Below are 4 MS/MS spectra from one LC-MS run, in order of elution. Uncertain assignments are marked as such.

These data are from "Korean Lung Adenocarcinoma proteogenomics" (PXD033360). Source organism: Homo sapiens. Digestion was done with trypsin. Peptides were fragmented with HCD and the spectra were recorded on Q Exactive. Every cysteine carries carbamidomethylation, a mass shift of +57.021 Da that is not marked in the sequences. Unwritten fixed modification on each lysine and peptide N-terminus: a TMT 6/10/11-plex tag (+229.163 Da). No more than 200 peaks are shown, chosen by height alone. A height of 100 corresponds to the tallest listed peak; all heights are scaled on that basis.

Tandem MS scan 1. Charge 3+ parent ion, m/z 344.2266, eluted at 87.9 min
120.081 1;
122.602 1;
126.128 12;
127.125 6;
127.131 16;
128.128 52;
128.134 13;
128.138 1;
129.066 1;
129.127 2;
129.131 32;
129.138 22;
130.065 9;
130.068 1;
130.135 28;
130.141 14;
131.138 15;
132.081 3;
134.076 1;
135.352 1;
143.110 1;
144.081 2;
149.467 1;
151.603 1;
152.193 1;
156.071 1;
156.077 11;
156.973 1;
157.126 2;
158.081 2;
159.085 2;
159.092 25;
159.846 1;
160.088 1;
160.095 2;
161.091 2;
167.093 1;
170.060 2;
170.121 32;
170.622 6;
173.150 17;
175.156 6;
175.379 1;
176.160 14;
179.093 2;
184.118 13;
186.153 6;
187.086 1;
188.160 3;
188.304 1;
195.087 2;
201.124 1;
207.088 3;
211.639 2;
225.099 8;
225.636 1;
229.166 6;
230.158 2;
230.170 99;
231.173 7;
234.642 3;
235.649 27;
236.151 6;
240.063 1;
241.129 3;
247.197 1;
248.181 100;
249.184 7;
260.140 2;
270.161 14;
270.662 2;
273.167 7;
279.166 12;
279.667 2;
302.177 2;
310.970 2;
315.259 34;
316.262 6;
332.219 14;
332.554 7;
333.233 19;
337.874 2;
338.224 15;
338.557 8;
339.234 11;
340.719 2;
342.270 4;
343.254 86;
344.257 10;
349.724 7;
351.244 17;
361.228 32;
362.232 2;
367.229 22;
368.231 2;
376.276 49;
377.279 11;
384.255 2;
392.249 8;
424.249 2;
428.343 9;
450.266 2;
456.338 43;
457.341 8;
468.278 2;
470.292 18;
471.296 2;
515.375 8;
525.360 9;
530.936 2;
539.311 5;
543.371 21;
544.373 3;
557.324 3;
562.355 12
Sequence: not identified

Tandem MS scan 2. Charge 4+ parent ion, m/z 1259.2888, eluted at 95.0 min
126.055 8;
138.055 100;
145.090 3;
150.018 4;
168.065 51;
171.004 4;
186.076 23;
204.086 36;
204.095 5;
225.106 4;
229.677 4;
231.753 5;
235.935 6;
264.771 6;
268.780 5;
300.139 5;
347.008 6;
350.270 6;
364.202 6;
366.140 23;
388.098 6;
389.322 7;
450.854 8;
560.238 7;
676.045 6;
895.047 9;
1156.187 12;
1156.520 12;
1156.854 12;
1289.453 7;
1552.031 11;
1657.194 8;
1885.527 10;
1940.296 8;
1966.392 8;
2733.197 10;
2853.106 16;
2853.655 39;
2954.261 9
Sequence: unknown

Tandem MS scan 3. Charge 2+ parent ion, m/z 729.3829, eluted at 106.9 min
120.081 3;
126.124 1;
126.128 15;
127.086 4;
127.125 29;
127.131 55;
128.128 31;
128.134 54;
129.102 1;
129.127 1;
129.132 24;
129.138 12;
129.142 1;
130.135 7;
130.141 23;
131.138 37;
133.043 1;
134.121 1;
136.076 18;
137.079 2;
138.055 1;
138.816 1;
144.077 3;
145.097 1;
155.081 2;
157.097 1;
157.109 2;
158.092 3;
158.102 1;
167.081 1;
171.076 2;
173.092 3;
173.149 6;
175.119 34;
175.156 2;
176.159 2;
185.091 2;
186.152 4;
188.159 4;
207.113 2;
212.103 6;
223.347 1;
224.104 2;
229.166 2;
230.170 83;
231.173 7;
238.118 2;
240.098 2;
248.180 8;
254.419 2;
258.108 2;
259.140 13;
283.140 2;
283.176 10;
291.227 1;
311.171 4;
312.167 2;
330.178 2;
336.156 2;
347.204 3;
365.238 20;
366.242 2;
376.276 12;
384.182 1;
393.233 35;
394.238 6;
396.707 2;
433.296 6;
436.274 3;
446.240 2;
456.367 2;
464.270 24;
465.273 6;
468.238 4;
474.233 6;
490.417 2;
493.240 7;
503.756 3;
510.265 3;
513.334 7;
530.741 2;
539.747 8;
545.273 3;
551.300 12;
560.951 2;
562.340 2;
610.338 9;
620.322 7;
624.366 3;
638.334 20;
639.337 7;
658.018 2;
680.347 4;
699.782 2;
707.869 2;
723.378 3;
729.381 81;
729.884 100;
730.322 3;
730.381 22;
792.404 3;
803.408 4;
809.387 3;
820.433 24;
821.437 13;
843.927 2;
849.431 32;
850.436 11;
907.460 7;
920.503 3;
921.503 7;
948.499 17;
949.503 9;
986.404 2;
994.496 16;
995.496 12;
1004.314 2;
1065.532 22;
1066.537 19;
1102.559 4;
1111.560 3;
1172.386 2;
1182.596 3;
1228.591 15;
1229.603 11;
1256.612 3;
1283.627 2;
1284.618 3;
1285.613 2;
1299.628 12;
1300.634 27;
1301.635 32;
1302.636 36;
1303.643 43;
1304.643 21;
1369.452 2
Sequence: none found

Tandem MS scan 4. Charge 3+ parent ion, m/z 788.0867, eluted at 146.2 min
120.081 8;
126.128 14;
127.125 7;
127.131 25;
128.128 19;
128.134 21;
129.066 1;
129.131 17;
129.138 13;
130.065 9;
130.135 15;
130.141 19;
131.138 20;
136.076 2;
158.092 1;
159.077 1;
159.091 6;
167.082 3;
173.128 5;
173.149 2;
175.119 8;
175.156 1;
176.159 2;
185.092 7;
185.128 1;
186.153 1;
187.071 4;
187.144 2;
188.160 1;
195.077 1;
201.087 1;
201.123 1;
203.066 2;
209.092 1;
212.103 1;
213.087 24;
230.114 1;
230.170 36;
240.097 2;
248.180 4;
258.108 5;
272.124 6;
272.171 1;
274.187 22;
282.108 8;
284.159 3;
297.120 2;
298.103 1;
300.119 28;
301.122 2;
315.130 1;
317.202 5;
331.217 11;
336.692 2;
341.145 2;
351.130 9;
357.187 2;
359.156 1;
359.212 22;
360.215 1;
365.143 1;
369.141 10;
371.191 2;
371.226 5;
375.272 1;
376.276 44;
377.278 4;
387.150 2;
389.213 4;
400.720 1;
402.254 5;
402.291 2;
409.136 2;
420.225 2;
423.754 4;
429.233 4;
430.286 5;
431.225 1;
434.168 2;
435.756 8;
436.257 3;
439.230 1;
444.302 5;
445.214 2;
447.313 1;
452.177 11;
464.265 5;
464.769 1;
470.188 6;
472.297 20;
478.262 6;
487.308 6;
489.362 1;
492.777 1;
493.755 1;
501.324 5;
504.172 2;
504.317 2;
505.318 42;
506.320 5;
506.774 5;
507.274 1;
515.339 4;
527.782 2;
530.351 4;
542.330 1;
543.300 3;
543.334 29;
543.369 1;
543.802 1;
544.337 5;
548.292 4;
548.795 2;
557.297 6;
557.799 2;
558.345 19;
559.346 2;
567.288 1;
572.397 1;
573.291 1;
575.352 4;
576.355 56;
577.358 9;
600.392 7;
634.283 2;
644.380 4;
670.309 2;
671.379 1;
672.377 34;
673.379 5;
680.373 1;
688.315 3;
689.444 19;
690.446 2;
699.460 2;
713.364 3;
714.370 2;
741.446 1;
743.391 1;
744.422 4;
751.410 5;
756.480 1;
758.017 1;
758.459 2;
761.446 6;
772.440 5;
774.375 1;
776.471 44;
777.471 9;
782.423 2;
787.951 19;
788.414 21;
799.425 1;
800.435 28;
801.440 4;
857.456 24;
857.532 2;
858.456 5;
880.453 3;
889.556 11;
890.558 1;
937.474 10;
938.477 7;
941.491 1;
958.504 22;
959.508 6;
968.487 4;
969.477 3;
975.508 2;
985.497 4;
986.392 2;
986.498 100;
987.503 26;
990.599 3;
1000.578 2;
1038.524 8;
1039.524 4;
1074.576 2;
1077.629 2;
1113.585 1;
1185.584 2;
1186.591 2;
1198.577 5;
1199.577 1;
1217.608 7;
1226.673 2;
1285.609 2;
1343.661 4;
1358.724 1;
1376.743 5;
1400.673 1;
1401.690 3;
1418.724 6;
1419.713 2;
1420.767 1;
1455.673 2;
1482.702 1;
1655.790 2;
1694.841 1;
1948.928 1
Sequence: ELAEQGEPDSSTLSLAEK [99%]
Chemical formula: C95[13C]8H170N22[15N]2O38
Monoisotopic mass: 2361.2317 Da
Taxon: Homo sapiens
Matched peaks: tag reporter = 126.128, tag reporter = 127.125, tag reporter = 127.131, tag reporter = 128.128, tag reporter = 128.134, tag reporter = 129.131, tag reporter = 129.138, tag reporter = 130.135, tag reporter = 130.141, tag reporter = 131.138, int. GE-CO = 159.077, int. LS-CO = 173.128, int. PD-CO = 185.092, int. LA = 185.128, int. GE = 187.071, int. AE = 201.087, int. LS = 201.123, int. DS = 203.066, int. PD = 213.087, int. EQ-CO = 230.114, whole tag = 230.170, int. EQ-H2O = 240.097, int. EQ = 258.108, int. PDS-H2O = 282.108, int. EQG-H2O = 297.120, int. PDS = 300.119, int. PDS iso1 = 301.122, int. EQG = 315.130, a1 = 331.217, b1 = 359.212, b1 iso1 = 360.215, y1 = 376.276, y1 iso1 = 377.278, int. PDSS = 387.150, a2 = 444.302, b2 = 472.297, y2-H2O = 487.308, y2 = 505.318, y2 iso1 = 506.320, a3 = 515.339, b3 = 543.334, b3 iso1 = 544.337, y3-H2O = 558.345, y3-H2O iso1 = 559.346, y3 = 576.355, y3 iso1 = 577.358, a4 = 644.380, b4 = 672.377, b4 iso1 = 673.379, y4 = 689.444, y4 iso1 = 690.446, y5-H2O = 758.459, a5 = 772.440, y5 = 776.471, y5 iso1 = 777.471, b5 = 800.435, b5 iso1 = 801.440, b6 = 857.456, b6 iso1 = 858.456, y6 = 889.556, y6 iso1 = 890.558, y16-NH3++ = 937.474, a7 = 958.504, a7 iso1 = 959.508, b7-H2O = 968.487, b7-NH3 = 969.477, b7 = 986.498, b7 iso1 = 987.503, y7 = 990.599, y8 = 1077.629, b9 = 1198.577, b9 iso1 = 1199.577, b10 = 1285.609, y11-H2O = 1358.724, y11 = 1376.743, b12-H2O = 1455.673, b14-H2O = 1655.790